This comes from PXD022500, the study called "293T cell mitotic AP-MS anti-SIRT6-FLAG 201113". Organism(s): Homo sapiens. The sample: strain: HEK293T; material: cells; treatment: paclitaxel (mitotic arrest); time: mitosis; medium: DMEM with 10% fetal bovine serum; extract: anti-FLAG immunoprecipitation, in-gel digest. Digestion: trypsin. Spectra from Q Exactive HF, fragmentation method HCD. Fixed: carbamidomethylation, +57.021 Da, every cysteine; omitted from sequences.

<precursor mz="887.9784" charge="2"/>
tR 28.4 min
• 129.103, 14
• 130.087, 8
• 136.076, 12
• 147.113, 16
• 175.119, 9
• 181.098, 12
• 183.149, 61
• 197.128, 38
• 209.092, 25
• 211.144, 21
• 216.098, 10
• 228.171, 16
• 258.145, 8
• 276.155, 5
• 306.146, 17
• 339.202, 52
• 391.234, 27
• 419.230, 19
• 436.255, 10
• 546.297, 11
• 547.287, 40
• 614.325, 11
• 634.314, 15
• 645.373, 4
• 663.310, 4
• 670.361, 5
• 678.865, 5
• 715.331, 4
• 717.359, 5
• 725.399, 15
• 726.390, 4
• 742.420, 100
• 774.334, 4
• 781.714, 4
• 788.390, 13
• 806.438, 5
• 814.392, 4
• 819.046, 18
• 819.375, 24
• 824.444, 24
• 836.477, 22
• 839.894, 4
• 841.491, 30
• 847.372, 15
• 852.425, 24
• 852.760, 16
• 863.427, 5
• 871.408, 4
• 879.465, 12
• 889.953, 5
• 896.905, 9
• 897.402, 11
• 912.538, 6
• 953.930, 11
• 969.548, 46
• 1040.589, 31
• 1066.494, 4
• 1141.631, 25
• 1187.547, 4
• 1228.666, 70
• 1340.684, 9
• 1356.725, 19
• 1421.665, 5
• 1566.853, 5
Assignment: [-17.0265]-QPPIQSTAGAVPVRNEK, confident, 99%
Precursor error: +2.8 ppm
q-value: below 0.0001
From protein: Microfibrillar-associated protein 1 (MFAP1, P55081)
Protein positions: 10-26
Protein's organism: Homo sapiens
Precursor neutral mass: 1773.942 Da
Order not shown by the fragments: Q1-P2, R14-N15
Annotation: 129.10 -> y1-H2O | 130.09 -> y1-NH3 | 147.11 -> y1 | 181.10 -> a2 | 183.15 -> internal-PI-CO | 197.13 -> internal-VP | 209.09 -> b2 | 211.14 -> internal-PI | 216.10 -> internal-QS | 258.15 -> y2-H2O | 276.16 -> y2 | 306.15 -> b3 | 339.20 -> internal-PIQ | 391.23 -> a4 | 419.23 -> b4 | 436.26 -> internal-PPIQ | 546.30 -> y4 | 547.29 -> b5 | 634.31 -> b6 | 645.37 -> y5 | 670.36 -> y13-NH3++ | 678.87 -> y13++ | 717.36 -> b7-H2O | 725.40 -> y6-NH3 | 742.42 -> y6 | 788.39 -> b8-H2O | 841.49 -> y7 | 863.43 -> b9 | 879.47 -> prec-NH3++ | 912.54 -> y8 | 969.55 -> y9 | 1040.59 -> y10 | 1141.63 -> y11 | 1228.67 -> y12 | 1356.73 -> y13 | 1566.85 -> y15